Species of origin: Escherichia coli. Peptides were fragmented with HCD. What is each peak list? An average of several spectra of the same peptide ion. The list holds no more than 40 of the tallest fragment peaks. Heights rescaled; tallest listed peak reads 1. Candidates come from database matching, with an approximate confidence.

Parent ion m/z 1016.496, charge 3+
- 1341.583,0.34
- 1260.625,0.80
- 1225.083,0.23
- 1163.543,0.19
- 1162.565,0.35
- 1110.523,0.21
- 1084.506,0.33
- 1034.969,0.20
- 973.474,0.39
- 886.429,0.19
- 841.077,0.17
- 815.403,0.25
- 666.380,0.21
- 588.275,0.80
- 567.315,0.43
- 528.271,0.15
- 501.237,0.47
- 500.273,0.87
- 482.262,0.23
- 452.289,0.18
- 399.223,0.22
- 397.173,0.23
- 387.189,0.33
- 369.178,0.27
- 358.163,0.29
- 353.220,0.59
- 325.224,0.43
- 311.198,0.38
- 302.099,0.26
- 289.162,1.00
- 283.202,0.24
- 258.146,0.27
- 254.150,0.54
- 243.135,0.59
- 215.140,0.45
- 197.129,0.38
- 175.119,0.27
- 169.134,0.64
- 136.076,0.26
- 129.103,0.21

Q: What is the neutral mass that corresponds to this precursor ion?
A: Applying (m/z − 1.00728) × 3 yields 3046.466 Da.

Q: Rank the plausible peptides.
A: LEDGLPVGVVDVVEGLDGC[+71.0371]HSANISPDNR
ID confidence: 99%
Other candidates: none

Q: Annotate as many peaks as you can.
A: internal PV-CO at 169.13, y1 at 175.12, internal PV at 197.13, a2 at 215.14, b2 at 243.14, internal PVG at 254.15, y2 at 289.16, internal EDG at 302.10, internal PVGV at 353.22, b3 at 358.16, b4-H2O at 397.17, internal VEGL at 399.22, internal PVGVV at 452.29, a5 at 500.27, y4 at 501.24, b5 at 528.27, internal PVGVVD at 567.32, y5 at 588.28, y7 at 815.40, y8 at 886.43, y9 at 973.47, y19++ at 1034.97, y20++ at 1084.51, y10 at 1110.52, y22++ at 1162.57, y24++ at 1260.63, y12 at 1341.58

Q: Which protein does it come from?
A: 6-phosphogluconolactonase (pgl, P52697), residues 111 to 139.

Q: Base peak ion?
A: Assignment for m/z 289.162: y2, i.e. the last 2 residues (NR), charge 1+.

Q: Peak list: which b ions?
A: b2, b3 and b5.